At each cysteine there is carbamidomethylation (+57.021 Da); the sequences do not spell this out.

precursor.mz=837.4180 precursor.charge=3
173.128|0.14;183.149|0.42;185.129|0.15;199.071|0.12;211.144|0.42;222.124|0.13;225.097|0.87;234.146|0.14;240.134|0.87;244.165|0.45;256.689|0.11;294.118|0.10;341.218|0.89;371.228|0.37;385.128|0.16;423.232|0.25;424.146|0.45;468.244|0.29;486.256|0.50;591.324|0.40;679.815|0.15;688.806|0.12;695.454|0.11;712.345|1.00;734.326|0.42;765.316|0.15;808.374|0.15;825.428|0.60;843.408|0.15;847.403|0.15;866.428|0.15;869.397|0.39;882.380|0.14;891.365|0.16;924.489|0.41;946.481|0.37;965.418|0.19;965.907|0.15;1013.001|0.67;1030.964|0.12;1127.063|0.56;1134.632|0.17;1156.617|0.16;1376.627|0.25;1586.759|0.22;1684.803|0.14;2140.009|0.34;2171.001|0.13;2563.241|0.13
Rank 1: unidentified
Neutral mass: 2509.232 Da

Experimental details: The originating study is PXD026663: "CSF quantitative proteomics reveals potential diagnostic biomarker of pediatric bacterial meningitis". The sample originates from Homo sapiens. Sample conditions: material: cerebrospinal fluid. Enzyme: trypsin. Measured on Q Exactive. Fragments with a clear isotope pattern were recalculated as singly charged ions.